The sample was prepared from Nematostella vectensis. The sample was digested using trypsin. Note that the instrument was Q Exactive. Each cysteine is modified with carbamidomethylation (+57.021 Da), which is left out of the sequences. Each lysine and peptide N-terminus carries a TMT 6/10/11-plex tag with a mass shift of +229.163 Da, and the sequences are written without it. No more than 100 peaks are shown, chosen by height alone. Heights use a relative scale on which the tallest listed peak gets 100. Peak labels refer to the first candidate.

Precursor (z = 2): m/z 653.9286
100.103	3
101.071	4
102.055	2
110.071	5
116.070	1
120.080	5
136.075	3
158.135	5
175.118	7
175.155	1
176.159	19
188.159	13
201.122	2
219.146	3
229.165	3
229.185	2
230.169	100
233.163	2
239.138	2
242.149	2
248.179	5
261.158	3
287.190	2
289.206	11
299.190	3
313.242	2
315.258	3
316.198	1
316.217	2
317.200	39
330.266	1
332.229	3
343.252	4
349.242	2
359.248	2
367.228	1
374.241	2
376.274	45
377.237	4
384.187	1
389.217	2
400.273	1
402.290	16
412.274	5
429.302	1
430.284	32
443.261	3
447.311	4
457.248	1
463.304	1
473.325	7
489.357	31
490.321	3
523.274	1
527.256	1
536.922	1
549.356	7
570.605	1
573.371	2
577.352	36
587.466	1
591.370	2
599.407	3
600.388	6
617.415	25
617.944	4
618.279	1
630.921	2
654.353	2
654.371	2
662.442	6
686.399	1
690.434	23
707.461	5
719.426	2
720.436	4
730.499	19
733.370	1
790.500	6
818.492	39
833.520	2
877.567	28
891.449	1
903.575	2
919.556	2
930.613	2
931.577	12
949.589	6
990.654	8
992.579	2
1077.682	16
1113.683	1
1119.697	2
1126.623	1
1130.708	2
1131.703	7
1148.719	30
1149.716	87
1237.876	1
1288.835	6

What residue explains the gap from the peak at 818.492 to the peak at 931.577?
The spacing comes out at 113.085. That corresponds to leucine or isoleucine (L/I), residue mass 113.084.

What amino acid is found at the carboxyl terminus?
K (lysine).

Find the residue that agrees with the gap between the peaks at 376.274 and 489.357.
The peaks are 113.083 apart, matching leucine or isoleucine (L/I) with residue mass 113.084.

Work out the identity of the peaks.
  376.274 y1
  489.357 y2
  617.415 y3
  730.499 y4
  877.567 y5
  990.654 y6
  317.200 b1
  430.284 b2
  577.352 b3
  690.434 b4
  818.492 b5
  931.577 b6
  359.248 y1-17
  599.407 y3-18
  600.388 y3-17
  412.274 b2-18
  289.206 a1
  402.290 a2
  549.356 a3
  662.442 a4
  790.500 a5
  233.163 int. IF-28
  242.149 int. LQ
  261.158 int. IF
  374.241 int. IFL
  389.217 int. FLQ
  101.071 Q immonium
  120.080 F immonium
  230.169 cleaved tag

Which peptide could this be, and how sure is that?
SIFLQLK, 99%

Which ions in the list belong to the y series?
y1, y2, y3, y4, y5 and y6.

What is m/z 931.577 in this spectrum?
m/z 931.577 represents b6, namely the first 6 residues (SIFLQL), charge 1+.

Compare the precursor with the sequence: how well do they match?
The mass error is 0.0 ppm, as the calculated m/z is 653.9286.

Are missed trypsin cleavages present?
No missed cleavages.